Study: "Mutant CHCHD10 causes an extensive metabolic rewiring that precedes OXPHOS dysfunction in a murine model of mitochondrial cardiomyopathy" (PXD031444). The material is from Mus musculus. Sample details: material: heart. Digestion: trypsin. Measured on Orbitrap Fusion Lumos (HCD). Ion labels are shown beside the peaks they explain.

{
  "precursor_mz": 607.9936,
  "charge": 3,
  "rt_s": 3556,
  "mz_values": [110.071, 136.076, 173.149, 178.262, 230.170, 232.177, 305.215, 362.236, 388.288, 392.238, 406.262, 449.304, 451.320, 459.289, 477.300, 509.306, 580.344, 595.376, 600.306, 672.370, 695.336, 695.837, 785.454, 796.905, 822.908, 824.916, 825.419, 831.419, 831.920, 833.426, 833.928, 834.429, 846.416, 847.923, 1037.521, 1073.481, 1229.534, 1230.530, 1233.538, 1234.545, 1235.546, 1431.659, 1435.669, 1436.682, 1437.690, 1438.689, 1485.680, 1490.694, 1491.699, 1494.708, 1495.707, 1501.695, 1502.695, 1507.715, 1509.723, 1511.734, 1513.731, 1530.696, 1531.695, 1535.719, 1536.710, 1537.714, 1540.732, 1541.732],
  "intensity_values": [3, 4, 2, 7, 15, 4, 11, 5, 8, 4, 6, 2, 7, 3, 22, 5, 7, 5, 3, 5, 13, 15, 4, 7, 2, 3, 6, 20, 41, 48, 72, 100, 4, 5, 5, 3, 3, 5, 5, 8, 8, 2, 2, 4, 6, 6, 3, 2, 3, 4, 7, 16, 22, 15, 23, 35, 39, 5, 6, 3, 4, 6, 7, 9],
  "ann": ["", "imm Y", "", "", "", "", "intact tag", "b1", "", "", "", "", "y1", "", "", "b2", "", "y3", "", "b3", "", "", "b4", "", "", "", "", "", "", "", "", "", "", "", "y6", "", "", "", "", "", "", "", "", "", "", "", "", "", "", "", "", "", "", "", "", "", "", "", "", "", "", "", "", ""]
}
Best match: (tmtpro)-GFYIYQEGSK(tmtpro) and a sodium ion in place of a proton (+21.982 Da), position not fixed by the fragments, toss-up, 40%
Observed mass: 1820.959 Da